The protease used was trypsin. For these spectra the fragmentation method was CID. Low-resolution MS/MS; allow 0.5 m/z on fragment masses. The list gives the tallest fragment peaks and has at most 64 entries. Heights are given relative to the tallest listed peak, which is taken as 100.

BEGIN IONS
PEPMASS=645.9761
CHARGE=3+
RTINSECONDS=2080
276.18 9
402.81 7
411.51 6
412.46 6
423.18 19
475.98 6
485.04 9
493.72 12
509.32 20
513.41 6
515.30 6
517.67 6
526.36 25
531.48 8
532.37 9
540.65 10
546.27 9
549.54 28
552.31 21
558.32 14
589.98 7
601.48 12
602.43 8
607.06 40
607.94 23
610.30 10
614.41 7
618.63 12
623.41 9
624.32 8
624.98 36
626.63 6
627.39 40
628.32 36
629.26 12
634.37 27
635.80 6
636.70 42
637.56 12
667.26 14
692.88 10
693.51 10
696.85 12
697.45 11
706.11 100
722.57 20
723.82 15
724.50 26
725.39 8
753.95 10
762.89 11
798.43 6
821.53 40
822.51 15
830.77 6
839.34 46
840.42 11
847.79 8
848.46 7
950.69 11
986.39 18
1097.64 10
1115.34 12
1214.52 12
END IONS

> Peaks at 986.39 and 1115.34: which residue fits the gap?
Difference 128.95, in line with glutamate (E) (residue mass 129.04).

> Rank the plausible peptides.
* IKVANPVVEM[Oxidation]DGDEM[Oxidation]TR | firm

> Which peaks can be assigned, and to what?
{"y_2": 276.18, "b_8++": 411.51, "y_3": 423.18, "b_9++": 475.98, "y_8++": 493.72, "b_5-NH3": 509.32, "b_5": 526.36, "b_10++": 549.54, "y_4": 552.31, "y_9++": 558.32, "b_11++": 607.06, "b_6": 623.41, "y_5": 667.26, "b_13++": 692.88, "y_12-H2O++": 696.85, "y_12++": 706.11, "b_7": 722.57, "y_13-H2O++": 753.95, "y_13++": 762.89, "y_14++": 798.43, "b_8": 821.53, "b_8 isotope": 822.51, "b_15++": 830.77, "y_7": 839.34, "y_7 isotope": 840.42, "y_15++": 847.79, "b_9": 950.69, "y_8": 986.39, "b_10": 1097.64, "y_9": 1115.34, "y_10": 1214.52}

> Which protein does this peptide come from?
Isocitrate dehydrogenase [NADP] (Q5QGY7), residues 46 to 62; number of other genes with the same peptide: 3.

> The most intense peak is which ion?
The peak at m/z 706.11 is assigned to y_12++, which represents the last 12 residues (PVVEMDGDEMTR), charge 2+.

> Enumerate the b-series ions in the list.
b5, b6, b7, b8, b9, b10, b11, b13 and b15.

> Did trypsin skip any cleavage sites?
Yes, 1; the enzyme did not cut after K2.